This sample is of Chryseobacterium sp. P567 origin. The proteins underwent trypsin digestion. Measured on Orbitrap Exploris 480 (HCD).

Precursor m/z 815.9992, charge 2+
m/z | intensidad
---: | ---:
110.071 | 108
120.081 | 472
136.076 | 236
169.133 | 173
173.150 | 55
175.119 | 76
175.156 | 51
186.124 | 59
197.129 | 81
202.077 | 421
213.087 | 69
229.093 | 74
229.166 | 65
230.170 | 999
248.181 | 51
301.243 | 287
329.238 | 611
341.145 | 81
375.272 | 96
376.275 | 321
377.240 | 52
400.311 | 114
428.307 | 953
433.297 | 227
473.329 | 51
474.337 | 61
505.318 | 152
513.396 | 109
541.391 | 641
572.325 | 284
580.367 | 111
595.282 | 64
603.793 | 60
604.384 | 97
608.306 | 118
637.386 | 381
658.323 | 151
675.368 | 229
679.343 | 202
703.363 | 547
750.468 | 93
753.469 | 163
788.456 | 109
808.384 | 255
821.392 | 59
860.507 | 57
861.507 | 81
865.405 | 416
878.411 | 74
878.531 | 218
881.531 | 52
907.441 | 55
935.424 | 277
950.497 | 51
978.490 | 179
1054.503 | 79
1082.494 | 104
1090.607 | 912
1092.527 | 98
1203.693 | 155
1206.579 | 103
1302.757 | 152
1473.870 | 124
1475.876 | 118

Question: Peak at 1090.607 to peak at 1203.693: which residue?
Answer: The residue mass of leucine or isoleucine (L/I) is 113.084, which matches the gap of 113.086.

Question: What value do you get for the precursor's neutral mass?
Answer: (m/z − 1.00728) × 2 = 1629.984 Da.

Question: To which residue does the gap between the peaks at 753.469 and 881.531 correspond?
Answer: Subtraction gives 128.062, which matches the residue mass of glutamine (Q) (128.059).

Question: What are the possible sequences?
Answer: [TMT6plex]-VVIPDQIGFGK[TMT6plex]
Probability: 99%

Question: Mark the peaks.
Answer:
mz,ion
230.170,intact tag
428.307,b(2)
1090.607,y(8)
541.391,b(3)
329.238,b(1)
120.081,F immonium
637.386,y(4)
376.275,y(1)
301.243,a(1)
433.297,y(2)
878.531,y(6)
753.469,b(5)
1203.693,y(9)
1302.757,y(10)
658.323,internal PDQIGF
400.311,a(2)
580.367,y(3)
513.396,a(3)
750.468,y(5)
341.145,internal PDQ
861.507,y(6)-17
213.087,internal PD
881.531,b(6)

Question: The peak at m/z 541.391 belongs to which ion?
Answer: What appears at m/z 541.391 is b(3), namely the first 3 residues (VVI), charge 1+.